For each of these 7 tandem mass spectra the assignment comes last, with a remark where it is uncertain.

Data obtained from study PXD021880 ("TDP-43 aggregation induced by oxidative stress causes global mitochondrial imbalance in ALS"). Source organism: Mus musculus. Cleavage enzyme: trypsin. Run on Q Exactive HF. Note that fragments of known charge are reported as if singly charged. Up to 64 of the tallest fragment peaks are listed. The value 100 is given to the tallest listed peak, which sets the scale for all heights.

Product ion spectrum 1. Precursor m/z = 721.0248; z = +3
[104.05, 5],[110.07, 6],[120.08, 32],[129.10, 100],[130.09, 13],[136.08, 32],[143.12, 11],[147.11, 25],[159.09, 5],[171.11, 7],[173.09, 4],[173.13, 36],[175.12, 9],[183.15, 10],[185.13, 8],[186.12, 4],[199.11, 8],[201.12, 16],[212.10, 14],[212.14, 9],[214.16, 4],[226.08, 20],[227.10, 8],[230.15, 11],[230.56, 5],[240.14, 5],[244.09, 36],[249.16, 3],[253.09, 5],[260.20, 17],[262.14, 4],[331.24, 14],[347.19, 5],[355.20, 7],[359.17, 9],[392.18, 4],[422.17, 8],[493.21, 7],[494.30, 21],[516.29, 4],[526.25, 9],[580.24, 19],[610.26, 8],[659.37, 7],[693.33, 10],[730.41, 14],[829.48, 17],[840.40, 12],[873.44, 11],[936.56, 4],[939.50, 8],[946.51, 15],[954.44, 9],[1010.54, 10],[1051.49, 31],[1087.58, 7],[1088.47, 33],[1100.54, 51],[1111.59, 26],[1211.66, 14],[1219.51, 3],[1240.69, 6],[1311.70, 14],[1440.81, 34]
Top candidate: STDH[+57.0215]PKYSDMIVAAIQAEK (10%); STDHPK[+57.0215]YSDMIVAAIQAEK (10%); STD[+57.0215]HPKYSDMIVAAIQAEK (5%); STDHPKYSD[+57.0215]MIVAAIQAEK (5%); none of these (70%)
Measured neutral mass: 2160.053 Da
Ions assigned for the first candidate: 129.10 [y(1)-H2O], 1088.47 [b(9)], 136.08 [Y immonium], 147.11 [y(1)], 829.48 [y(8)], 730.41 [y(7)], 130.09 [y(1)-NH3], 610.26 [b(10) 2+], 659.37 [y(6)], 110.07 [H immonium], 347.19 [y(3)], 104.05 [M immonium], 1219.51 [b(10)]

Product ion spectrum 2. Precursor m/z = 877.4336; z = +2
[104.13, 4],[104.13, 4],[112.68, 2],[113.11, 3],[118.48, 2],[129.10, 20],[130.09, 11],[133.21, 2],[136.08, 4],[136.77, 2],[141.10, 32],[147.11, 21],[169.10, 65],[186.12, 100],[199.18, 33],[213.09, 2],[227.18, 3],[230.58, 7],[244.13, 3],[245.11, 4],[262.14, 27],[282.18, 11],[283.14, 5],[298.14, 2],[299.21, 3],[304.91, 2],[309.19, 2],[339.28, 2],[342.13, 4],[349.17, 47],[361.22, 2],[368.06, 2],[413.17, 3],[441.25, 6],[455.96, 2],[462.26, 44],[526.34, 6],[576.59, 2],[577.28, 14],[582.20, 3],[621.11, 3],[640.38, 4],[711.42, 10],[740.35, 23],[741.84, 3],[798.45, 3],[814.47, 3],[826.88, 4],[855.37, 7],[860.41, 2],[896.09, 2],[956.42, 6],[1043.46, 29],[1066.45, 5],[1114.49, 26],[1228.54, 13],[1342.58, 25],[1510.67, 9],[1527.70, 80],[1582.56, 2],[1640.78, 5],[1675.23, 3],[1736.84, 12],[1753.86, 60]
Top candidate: LIK[+57.0215]NNASTDYDLSDK (90%)
Mass error: -0.2 ppm; Measured neutral mass: 1752.853 Da
Ions assigned: 1527.70 [y(13)], 1753.86 [precursor], 349.17 [y(3)], 462.26 [y(4)], 199.18 [a(2)], 1043.46 [y(9)], 262.14 [y(2)], 1114.49 [y(10)], 1342.58 [y(12)], 740.35 [y(6)], 147.11 [y(1)], 129.10 [y(1)-H2O], 577.28 [y(5)], 1228.54 [y(11)], 130.09 [y(1)-NH3], 711.42 [b(6)], 1510.67 [y(13)-NH3], 855.37 [y(7)], 441.25 [b(8)-H2O 2+], 956.42 [y(8)], 526.34 [b(4)], 1640.78 [y(14)], 245.11 [y(2)-NH3], 640.38 [b(5)], 136.08 [Y immonium], 227.18 [b(2)], 244.13 [y(2)-H2O], 798.45 [b(7)], 299.21 [internal-IK[+57.0215]]

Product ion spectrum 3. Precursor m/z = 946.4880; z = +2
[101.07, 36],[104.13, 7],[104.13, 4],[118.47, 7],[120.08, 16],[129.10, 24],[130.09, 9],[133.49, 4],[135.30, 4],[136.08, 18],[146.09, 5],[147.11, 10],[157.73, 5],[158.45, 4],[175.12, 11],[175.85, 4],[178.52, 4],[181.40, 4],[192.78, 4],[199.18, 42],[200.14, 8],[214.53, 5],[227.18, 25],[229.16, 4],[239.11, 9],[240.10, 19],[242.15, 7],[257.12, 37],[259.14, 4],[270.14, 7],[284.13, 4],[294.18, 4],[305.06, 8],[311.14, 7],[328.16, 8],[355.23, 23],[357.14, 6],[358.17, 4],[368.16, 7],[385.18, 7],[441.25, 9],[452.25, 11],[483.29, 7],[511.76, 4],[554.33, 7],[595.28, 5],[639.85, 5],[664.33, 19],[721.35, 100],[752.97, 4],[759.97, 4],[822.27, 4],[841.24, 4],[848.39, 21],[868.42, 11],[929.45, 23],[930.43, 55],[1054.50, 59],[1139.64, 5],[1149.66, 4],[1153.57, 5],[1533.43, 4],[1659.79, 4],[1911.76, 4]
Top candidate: IIQQAGQVWFPD[+57.0215]SAFK (75%); none of these (25%)
Measured neutral mass: 1890.961 Da
Ions assigned: 721.35 [y(6)], 1054.50 [y(8)], 199.18 [a(2)], 257.12 [internal-QQ], 101.07 [Q immonium], 227.18 [b(2)], 129.10 [y(1)-H2O], 355.23 [b(3)], 120.08 [F immonium], 452.25 [y(4)], 868.42 [y(7)], 147.11 [y(1)], 441.25 [internal-IQQA], 130.09 [y(1)-NH3], 328.16 [internal-QQA], 483.29 [b(4)], 385.18 [internal-QQAG], 554.33 [b(5)], 242.15 [internal-IQ], 357.14 [internal-PD[+57.0215]S], 1153.57 [y(9)], 294.18 [y(2)]

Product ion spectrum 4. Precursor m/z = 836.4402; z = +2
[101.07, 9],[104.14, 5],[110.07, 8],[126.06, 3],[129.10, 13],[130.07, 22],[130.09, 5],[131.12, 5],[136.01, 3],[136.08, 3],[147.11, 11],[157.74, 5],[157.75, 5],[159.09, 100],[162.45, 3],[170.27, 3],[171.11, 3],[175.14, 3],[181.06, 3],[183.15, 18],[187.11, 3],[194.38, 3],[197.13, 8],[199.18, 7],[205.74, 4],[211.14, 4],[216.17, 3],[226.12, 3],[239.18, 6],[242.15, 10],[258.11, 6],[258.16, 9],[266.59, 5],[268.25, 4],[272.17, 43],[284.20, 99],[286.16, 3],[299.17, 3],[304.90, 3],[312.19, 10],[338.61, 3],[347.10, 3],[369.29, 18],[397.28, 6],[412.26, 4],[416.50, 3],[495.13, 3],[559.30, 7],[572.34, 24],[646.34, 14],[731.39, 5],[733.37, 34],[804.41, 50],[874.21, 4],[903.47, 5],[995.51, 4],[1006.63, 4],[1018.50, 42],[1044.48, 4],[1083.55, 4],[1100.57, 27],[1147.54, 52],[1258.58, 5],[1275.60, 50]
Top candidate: LGLIQEDVASSC[+71.0371]IPR (75%); none of these (25%)
Measured neutral mass: 1670.866 Da
Ions assigned: 284.20 [b(3)], 1147.54 [y(10)], 1275.60 [y(11)], 804.41 [y(7)], 272.17 [y(2)], 1018.50 [y(9)], 733.37 [y(6)], 369.29 [a(4)], 183.15 [internal-IP-CO], 646.34 [y(5)], 242.15 [internal-IQ], 101.07 [Q immonium], 559.30 [y(4)], 258.11 [internal-QE], 397.28 [b(4)], 1258.58 [y(11)-NH3], 903.47 [y(8)], 211.14 [internal-IP], 412.26 [internal-GLIQ], 171.11 [b(2)]

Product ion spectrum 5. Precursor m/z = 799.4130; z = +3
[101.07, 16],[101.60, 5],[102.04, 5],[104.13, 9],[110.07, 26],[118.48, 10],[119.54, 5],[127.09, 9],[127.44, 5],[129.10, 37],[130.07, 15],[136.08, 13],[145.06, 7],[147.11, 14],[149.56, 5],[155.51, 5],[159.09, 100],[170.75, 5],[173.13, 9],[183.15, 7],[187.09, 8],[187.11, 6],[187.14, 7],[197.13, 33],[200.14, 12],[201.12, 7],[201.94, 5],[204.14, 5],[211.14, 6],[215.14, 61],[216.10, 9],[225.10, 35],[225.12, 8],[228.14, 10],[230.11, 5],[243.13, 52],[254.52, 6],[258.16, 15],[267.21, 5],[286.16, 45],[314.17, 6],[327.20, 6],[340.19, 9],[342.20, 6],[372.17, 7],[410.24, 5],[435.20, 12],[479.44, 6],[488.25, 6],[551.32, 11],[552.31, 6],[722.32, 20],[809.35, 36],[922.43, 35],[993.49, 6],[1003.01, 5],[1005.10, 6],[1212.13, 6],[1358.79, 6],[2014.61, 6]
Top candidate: ELVNLINNHQVTVISGETGC[+71.0371]GK (40%); none of these (60%)
Measured neutral mass: 2395.217 Da
Ions assigned: 215.14 [a(2)], 243.13 [b(2)], 129.10 [y(1)-H2O], 809.35 [y(8)], 922.43 [y(9)], 110.07 [H immonium], 722.32 [y(7)], 101.07 [Q immonium], 147.11 [y(1)], 435.20 [y(4)], 551.32 [b(5)-H2O], 225.12 [b(2)-H2O], 342.20 [b(3)], 327.20 [internal-LVN], 552.31 [b(5)-NH3], 187.11 [y(2)-NH3], 204.14 [y(2)]

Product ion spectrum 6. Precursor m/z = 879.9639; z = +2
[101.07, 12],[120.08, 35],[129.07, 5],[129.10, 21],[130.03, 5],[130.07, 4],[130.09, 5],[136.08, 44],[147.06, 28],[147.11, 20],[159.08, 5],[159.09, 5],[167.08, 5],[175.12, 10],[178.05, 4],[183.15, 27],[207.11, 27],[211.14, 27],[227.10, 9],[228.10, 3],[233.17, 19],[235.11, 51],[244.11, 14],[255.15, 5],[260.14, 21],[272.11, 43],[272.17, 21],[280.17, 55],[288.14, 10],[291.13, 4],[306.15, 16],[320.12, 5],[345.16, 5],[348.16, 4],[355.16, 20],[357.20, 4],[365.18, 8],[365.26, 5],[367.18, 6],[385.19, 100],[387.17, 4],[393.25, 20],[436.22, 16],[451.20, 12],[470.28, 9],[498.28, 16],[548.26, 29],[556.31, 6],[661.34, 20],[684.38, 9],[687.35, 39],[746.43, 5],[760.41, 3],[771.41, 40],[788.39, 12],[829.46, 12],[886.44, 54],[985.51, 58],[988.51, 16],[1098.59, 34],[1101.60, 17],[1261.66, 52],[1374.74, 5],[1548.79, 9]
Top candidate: LPC[+71.0371]IYLVDSGGANLPR (90%)
Mass error: -0.1 ppm; From protein: Methylcrotonoyl-CoA carboxylase beta chain, mitochondrial (Mccc2, Q3ULD5); Protein's organism: Mus musculus; Measured neutral mass: 1757.913 Da
Ions assigned: 385.19 [b(3)], 985.51 [y(10)], 886.44 [y(9)], 1261.66 [y(12)], 136.08 [Y immonium], 272.11 [internal-PC[+71.0371]], 771.41 [y(8)], 1098.59 [y(11)], 548.26 [internal-PC[+71.0371]IY], 183.15 [a(2)], 211.14 [b(2)], 272.17 [y(2)], 260.14 [internal-C[+71.0371]I-CO], 661.34 [b(5)], 988.51 [b(8)], 498.28 [b(4)], 244.11 [internal-PC[+71.0371]-CO], 101.07 [internal-GA-CO], 451.20 [internal-C[+71.0371]IY], 288.14 [internal-C[+71.0371]I], 175.12 [y(1)], 1548.79 [y(14)], 684.38 [y(7)], 470.28 [a(4)], 367.18 [b(3)-H2O], 255.15 [y(2)-NH3], 1374.74 [y(13)], 129.07 [internal-GA], 357.20 [a(3)], 760.41 [internal-PC[+71.0371]IYLV]

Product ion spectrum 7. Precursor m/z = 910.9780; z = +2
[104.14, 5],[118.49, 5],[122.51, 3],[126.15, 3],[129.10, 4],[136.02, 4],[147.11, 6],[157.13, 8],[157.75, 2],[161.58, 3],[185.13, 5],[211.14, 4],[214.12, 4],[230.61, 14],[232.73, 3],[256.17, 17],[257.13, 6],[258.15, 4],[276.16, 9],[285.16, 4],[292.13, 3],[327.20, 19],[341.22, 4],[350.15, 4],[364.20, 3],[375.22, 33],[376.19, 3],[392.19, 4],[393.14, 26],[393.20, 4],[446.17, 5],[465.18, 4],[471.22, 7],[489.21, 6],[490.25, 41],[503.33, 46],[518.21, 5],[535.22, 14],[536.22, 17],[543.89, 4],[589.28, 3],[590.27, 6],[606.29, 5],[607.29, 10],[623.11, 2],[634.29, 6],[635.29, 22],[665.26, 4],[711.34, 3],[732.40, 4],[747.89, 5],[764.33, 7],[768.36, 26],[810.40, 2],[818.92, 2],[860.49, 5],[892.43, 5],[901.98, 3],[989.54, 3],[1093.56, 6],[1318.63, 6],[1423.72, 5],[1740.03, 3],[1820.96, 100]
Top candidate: ALAAAGYDVEKNN[+0.9840]SRIK (99%)
Mass error: -0.8 ppm; Measured neutral mass: 1819.941 Da
Ions assigned: 1820.96 [precursor], 503.33 [y(4)], 327.20 [b(4)], 256.17 [b(3)], 157.13 [a(2)], 1318.63 [b(13)], 147.11 [y(1)], 747.89 [y(13) 2+], 185.13 [b(2)], 860.49 [y(7)], 1423.72 [y(12)], 214.12 [internal-AAA], 732.40 [y(6)], 129.10 [y(1)-H2O], 989.54 [y(8)], 901.98 [precursor-H2O 2+], 292.13 [internal-AGY], 818.92 [y(15) 2+], 810.40 [y(15)-NH3 2+]